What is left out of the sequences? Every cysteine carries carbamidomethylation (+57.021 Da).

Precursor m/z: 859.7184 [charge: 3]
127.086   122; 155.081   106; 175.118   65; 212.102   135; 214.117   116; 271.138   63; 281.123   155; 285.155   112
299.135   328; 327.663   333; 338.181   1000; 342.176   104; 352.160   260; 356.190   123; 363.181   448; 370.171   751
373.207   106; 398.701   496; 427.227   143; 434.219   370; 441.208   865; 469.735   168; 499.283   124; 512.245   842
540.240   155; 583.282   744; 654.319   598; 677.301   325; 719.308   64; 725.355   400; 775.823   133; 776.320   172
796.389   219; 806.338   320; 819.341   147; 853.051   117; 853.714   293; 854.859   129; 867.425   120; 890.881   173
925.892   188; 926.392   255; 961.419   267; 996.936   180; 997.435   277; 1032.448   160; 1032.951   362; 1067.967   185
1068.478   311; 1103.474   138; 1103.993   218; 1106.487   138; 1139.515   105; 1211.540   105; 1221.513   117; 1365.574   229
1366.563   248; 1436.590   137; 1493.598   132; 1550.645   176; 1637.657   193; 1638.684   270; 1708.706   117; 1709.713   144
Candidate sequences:
#1 [+42.0106]-GGGSAAAAAAAAASGGAGSDNSVEHSDYR (90%)
Mods: acetylation on the N-terminus; Chemical formula: C102H157N35O44; Calculated monoisotopic mass: 2576.1124 Da; Source protein: Pre-B-cell leukemia transcription factor 1 (PBX1, P40424); Species: Homo sapiens; Observed mass: 2576.133 Da
Fragment ions:
175.12 y1+
214.12 AAA internal
285.16 AAAA internal
338.18 y2+
540.24 y4+
677.30 y5+
775.82 y15++
776.32 y15++ 13C
806.34 y6+
819.34 y16++
853.71 prec-H2O+++
854.86 y17++
925.89 y19++
926.39 y19++ 13C
961.42 y20++
996.94 y21++
997.44 y21++ 13C
1032.45 y22++
1032.95 y22++ 13C
1067.97 y23++
1068.48 y23++ 13C
1103.47 y24++
1106.49 y9+
1221.51 y10+
1365.57 y12+
1436.59 y13+
1493.60 y14+
1550.65 y15+
1637.66 y16+
1708.71 y17+
1709.71 y17+ 13C

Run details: The sample is from Homo sapiens. Peptides were produced with trypsin as the protease. The fragments were produced by HCD.